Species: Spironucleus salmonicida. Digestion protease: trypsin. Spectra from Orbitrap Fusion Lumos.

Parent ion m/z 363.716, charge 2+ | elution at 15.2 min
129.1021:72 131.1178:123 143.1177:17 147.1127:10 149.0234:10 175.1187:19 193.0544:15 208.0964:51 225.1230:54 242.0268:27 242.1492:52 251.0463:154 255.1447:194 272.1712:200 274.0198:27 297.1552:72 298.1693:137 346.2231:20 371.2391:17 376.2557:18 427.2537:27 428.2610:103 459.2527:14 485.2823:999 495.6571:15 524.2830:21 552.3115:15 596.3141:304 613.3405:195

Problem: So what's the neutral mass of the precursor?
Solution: By the relation M = (m/z − 1.00728) × 2, M is 725.417 Da.

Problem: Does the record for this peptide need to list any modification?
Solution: Nope.

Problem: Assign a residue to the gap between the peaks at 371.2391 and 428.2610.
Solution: The interval measures 57.0219 and matches glycine (G), residue mass 57.0215.

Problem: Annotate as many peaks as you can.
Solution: 175.1187 = y1 | 225.1230 = b2-NH3 | 242.1492 = b2 | 255.1447 = y2-NH3 | 272.1712 = y2 | 371.2391 = y3 | 428.2610 = y4 | 485.2823 = y5 | 552.3115 = b6 | 596.3141 = y6-NH3 | 613.3405 = y6

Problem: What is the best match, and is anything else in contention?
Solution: LQGGVPR, probability 0.99

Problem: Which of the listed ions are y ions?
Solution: y1, y2, y3, y4, y5 and y6.

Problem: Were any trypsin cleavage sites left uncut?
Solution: None present.

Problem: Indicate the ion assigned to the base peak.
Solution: The ion observed at m/z 485.2823 is y5. It represents the last 5 residues (GGVPR), charge 1+.